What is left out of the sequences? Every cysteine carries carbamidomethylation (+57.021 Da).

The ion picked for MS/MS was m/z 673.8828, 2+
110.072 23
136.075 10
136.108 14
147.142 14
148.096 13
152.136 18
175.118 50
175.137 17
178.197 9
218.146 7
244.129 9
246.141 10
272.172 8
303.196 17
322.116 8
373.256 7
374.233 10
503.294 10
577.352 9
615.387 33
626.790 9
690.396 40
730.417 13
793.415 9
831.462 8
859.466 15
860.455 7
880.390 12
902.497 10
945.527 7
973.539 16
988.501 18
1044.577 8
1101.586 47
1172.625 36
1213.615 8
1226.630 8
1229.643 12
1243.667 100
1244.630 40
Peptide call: (me2+4)-AAAGAAATDLEVVR (90%)
Molecular formula: C57H95[2H]4N17O20 | Calculated mass: 1345.7503 Da | Mass error: +0.5 ppm | Share of listed intensity explained: 56% | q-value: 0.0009 | Stretches of unproven order: L10-E11
Fragment annotation: 147.142: a2; 175.118: y1; 175.137: b2; 244.129: internal AAT; 303.196: b4; 373.256: y3; 374.233: b5; 615.387: y5; 730.417: y6; 831.462: y7; 902.497: y8; 973.539: y9; 1044.577: y10; 1101.586: y11; 1172.625: b13; 1226.630: y13-NH3; 1243.667: y13

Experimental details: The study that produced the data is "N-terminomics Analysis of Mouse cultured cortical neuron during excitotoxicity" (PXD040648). Biological source: Mus musculus. Conditions of this sample: strain: C57BL/6; material: primary cortical neurons (embryonic, 7 days in vitro); medium: neurobasal medium with B27; extract: N-terminal peptide enrichment (TAILS); fraction: fraction 1. Protease used: trypsin. Instrument and fragmentation method: LTQ Orbitrap, HCD.